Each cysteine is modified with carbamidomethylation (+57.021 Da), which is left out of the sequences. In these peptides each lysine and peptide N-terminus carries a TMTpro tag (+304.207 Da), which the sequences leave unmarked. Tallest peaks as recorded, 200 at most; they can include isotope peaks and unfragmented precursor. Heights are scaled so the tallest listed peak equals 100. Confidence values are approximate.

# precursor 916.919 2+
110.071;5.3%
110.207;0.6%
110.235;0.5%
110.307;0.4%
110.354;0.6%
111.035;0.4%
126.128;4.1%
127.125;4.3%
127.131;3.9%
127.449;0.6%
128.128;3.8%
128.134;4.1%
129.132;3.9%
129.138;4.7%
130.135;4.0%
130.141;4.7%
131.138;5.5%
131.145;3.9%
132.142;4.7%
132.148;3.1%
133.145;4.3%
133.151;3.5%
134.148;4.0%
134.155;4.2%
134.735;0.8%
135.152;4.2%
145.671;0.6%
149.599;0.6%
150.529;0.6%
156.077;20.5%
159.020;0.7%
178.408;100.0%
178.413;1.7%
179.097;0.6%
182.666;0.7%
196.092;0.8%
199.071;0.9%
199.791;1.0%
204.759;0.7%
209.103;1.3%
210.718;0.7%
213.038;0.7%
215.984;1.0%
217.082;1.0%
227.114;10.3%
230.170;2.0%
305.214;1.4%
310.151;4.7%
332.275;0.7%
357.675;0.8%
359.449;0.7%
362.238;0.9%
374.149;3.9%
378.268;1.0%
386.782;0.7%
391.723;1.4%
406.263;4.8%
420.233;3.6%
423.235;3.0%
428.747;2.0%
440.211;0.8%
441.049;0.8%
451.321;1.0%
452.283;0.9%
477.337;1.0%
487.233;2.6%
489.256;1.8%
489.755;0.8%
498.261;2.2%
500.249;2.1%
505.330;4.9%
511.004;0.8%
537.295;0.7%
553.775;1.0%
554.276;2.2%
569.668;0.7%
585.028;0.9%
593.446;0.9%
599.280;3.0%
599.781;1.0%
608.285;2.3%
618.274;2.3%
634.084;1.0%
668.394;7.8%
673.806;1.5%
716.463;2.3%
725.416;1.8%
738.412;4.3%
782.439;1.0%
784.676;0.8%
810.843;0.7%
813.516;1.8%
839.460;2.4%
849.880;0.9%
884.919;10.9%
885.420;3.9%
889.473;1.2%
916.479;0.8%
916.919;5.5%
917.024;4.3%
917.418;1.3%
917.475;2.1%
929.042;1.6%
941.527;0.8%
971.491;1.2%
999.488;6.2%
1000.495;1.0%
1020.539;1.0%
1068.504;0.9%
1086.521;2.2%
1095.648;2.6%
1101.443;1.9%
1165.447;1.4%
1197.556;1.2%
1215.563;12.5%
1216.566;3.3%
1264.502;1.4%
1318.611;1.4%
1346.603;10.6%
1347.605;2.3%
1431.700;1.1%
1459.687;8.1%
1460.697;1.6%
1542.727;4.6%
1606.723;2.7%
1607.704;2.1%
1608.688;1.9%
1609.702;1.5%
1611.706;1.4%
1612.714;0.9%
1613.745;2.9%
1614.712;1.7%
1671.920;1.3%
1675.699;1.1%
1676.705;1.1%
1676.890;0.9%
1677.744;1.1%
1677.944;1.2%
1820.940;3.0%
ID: TVYGGGCSEMLM(+15.99)AH
Certainty: 0.99
PTMs: oxidation on M12; Elemental formula: C70[13C]7H122N18[15N]2O25S3; Monoisotopic mass: 1831.8228 Da; Share of listed intensity explained: 55%; Cleavages seen: 13 of 13; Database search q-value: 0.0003; Species: Homo sapiens; Neutral mass: 1831.823 Da; Cleavage: one end was not made by the enzyme; Order taken from the database: none
Ions assigned: 156.077 y1, 227.114 y2, 374.149 y3, 487.233 y4, 618.274 y5, 1165.447 y11, 406.263 b1, 505.330 b2, 668.394 b3, 725.416 b4, 782.439 b5, 839.460 b6, 999.488 b7, 1086.521 b8, 1215.563 b9, 1346.603 b10, 1459.687 b11, 1606.723 b12, 209.103 y2-H2O, 310.151 y3-CH4SO, 423.235 y4-CH4SO, 554.276 y5-CH4SO, 1101.443 y11-CH4SO, 1264.502 y12-CH4SO, 1068.504 b8-H2O, 1197.556 b9-H2O, 1542.727 b12-CH4SO, 378.268 a1, 477.337 a2, 971.491 a7, 1318.611 a10, 1431.700 a11, 884.919 precursor-CH4SO^2, 916.919 precursor^2, 110.071 imm. H, 305.214 whole tag, 126.128 reporter ion, 127.125 reporter ion, 127.131 reporter ion, 128.128 reporter ion, 128.134 reporter ion, 129.132 reporter ion, 129.138 reporter ion, 130.135 reporter ion, 130.141 reporter ion, 131.138 reporter ion, 131.145 reporter ion, 132.142 reporter ion, 132.148 reporter ion, 133.145 reporter ion, 133.151 reporter ion, 134.148 reporter ion, 134.155 reporter ion, 135.152 reporter ion, 885.420 precursor-CH4SO^2 iso1, 917.418 precursor^2 iso1, 1000.495 b7 iso1, 1216.566 b9 iso1, 1347.605 b10 iso1, 1460.697 b11 iso1

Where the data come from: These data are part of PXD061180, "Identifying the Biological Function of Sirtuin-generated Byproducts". Sample source (organism): Homo sapiens. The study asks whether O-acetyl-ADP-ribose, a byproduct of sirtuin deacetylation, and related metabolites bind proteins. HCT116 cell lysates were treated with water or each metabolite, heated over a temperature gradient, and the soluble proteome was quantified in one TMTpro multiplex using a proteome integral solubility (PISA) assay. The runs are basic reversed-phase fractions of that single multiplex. The sample: strain: HCT116; material: cell lysate; extract: soluble fraction after 48-58 °C heat gradient; multiplexed treatments: water control, O-acetyl-ADP-ribose, ADP-ribose, nicotinamide, NAD, AMP (1 mM each). Proteins were proteolysed with trypsin. The mass spectrometer used was Orbitrap Fusion Lumos, with HCD as the fragmentation method.